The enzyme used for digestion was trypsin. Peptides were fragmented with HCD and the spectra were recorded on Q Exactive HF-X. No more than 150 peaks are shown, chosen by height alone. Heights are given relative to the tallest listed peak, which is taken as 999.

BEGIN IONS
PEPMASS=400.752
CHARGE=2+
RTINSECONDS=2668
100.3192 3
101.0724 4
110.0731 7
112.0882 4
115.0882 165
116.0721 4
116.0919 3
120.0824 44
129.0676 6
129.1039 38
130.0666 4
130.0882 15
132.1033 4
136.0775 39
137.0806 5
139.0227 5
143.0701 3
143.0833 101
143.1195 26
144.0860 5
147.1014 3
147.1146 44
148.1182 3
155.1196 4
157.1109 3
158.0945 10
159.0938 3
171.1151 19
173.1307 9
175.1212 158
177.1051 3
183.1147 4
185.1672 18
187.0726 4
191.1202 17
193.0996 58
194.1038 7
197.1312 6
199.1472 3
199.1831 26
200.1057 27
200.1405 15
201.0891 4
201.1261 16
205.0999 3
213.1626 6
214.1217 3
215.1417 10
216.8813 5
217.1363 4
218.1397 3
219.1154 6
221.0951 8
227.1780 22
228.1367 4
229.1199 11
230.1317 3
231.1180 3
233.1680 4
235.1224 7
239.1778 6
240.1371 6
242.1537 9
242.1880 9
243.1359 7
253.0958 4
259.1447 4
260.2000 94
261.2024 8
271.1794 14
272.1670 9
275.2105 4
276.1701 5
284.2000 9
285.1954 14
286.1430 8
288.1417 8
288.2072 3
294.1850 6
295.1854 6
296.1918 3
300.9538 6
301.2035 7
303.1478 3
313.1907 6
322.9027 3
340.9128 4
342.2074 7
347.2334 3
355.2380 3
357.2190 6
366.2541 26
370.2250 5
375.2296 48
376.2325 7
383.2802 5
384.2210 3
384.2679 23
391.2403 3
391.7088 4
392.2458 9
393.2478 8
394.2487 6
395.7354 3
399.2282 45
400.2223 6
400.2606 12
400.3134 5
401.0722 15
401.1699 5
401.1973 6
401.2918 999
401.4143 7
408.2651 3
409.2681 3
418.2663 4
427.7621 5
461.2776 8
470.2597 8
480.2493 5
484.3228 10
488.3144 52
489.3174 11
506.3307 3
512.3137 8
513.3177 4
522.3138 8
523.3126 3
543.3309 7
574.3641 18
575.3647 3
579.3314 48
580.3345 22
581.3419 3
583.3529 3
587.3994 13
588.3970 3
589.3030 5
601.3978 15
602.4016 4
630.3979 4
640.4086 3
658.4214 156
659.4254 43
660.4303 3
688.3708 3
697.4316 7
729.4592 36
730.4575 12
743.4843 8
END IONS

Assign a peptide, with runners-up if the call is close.
AAGLIDLK [99%]

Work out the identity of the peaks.
y1 (147.1146), y2 (260.2000), y3 (375.2296), y4 (488.3144), y5 (601.3978), y5(2+) (301.2035), y6 (658.4214), y7 (729.4592), b2 (143.0833), b3 (200.1057), b4 (313.1907), y1-18 (129.1039), y1-17 (130.0882), y2-18 (242.1880), y3-18 (357.2190), y6-18 (640.4086), b5-18 (408.2651), a2 (115.0882), a4 (285.1954), int AG-28 (101.0724), int AG (129.0676), int GL-28 (143.1195), int GL (171.1151), int LI-28 (199.1831), int ID-28 (201.1261), int LI (227.1780), int ID (229.1199), int AGL (242.1537), int GLI (284.2000), int LID (342.2074), int AGLI (355.2380), int GLID (399.2282), a2+i (116.0919), b2+i (144.0860), y1+i (148.1182), y2+i (261.2024), y3+i (376.2325), y4+i (489.3174), y5+i (602.4016), y6+i (659.4254), y6+2i (660.4303), y7+i (730.4575)

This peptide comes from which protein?
Lipoprotein (KII88_09385, A0AB35G169, Leuconostoc gelidum), residues 158 to 165 (shared; other genes: 1).

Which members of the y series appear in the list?
y1, y2, y3, y4, y5, y6 and y7.

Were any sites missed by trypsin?
No missed cleavages.